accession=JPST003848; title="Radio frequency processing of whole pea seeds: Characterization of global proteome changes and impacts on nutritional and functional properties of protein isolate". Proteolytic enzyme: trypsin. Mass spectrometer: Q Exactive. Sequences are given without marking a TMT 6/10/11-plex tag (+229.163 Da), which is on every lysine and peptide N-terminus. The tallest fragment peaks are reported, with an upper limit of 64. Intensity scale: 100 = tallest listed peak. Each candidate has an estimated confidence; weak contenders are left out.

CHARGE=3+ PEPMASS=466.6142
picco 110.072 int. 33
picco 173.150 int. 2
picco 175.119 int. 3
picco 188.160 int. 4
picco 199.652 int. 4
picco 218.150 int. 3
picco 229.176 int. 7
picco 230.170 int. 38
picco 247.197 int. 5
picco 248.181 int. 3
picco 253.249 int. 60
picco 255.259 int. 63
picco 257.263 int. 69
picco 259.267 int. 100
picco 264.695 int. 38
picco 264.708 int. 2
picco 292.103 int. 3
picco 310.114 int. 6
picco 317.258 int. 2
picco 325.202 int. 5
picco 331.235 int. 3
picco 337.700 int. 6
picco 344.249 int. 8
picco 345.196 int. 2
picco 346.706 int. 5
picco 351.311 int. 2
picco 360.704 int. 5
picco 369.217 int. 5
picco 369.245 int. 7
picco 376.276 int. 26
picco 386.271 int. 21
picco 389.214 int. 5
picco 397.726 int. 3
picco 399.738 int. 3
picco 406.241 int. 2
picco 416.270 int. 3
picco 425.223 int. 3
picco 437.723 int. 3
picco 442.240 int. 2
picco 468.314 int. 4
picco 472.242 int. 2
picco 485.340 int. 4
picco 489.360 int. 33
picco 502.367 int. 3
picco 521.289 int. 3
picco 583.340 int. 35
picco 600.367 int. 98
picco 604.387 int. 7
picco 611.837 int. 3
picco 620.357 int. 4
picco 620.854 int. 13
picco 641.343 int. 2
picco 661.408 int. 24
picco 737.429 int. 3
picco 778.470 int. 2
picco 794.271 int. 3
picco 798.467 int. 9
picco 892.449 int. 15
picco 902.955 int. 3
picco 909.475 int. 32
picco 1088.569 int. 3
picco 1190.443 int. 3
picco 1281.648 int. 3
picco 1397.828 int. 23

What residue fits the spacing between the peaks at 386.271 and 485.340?
For a gap of 99.069, the match is valine (V), with residue mass 99.068.

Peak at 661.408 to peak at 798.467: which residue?
The step is 137.059; histidine (H) has residue mass 137.059 and matches it.

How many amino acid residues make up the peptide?
8 residues.

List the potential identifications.
RVN[+0.9840]HGDLK (very high)

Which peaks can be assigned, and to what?
b3+: 600.367
cleaved tag: 230.170
b3-NH3+: 583.340
imm. H: 110.072
y2+: 489.360
b6+: 909.475
y1+: 376.276
y4+: 661.408
precursor+: 1397.828
b1+: 386.271
b6-NH3+: 892.449
y5+: 798.467
y3+: 604.387
int(N[+0.9840]HG): 310.114
b4-NH3++: 360.704
b5-NH3++: 389.214
b4++: 369.217
b2+: 485.340
b2-NH3+: 468.314
y5++: 399.738
b4+: 737.429
b5++: 397.726

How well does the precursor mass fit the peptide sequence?
A theoretical m/z of 466.6137 puts the error at +1.1 ppm.

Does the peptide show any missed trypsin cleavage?
1 missed, following R1.